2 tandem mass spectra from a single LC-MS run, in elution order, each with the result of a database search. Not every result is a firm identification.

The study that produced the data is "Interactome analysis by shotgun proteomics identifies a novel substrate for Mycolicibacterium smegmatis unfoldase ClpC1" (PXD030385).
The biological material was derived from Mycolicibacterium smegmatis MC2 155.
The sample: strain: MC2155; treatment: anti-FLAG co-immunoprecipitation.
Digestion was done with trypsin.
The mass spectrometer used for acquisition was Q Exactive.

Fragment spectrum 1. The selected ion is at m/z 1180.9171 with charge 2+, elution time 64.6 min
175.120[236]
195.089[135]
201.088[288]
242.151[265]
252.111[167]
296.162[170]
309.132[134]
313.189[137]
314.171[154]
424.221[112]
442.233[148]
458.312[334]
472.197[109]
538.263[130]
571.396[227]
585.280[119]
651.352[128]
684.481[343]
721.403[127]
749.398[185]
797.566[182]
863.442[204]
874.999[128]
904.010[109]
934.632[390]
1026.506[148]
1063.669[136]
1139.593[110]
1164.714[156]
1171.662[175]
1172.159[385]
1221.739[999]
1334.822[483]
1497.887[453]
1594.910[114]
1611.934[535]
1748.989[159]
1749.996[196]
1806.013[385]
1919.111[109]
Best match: unknown
Measured neutral mass: 2359.820 Da

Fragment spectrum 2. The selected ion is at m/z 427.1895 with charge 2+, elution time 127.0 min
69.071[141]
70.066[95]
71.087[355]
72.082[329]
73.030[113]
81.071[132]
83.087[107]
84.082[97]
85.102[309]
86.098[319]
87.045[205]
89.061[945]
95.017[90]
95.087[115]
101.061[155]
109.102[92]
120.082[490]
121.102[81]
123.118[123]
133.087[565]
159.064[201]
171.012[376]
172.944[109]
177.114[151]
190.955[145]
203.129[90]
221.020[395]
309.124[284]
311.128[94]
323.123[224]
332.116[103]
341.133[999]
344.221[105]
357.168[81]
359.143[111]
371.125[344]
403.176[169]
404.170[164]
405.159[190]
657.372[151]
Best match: no reliable match
Measured neutral mass: 852.364 Da